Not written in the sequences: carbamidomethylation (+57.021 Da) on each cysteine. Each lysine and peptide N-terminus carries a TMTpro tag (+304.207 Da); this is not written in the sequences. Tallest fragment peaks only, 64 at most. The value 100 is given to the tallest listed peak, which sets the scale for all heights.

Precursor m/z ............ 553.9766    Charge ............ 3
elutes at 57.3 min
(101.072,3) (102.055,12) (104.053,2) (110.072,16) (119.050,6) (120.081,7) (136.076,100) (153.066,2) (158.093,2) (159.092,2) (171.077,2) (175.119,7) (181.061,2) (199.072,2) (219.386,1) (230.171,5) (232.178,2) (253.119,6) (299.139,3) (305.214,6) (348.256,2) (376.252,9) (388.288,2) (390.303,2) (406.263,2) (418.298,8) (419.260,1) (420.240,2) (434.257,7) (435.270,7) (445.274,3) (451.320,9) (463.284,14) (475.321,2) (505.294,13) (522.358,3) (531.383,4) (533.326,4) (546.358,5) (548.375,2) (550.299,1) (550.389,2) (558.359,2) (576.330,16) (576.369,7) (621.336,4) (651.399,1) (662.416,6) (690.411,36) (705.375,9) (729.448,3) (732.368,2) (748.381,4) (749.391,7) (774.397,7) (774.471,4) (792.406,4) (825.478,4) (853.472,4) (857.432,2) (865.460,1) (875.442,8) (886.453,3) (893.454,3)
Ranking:
1) LIQDHQADFLR - almost certain
Modified residues: only the fixed ones
Monoisotopic mass: 1658.9065 Da
Mass error: +0.9 ppm
Share of listed intensity explained: 19%
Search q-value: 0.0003
Order not fixed by the main ion series: Q3-D4, F9-L10
Ion assignments: y1 175.119; y3 435.270; y4 550.299; y5 621.336; y6 749.391; y7 886.453; b1 418.298; b2 531.383; b4 774.471; y1-NH3 158.093; y6-NH3 732.368; a1 390.303; Q immonium 101.072; H immonium 110.072; F immonium 120.081; whole tag 305.214

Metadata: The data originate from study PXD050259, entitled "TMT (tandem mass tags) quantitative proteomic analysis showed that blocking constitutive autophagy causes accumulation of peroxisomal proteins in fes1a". The sample under study is from Arabidopsis thaliana. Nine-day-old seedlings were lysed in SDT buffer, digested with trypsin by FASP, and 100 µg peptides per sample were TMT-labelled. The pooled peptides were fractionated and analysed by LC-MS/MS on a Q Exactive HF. The protease here was trypsin. Precursors were fragmented using HCD; instrument: Q Exactive HF.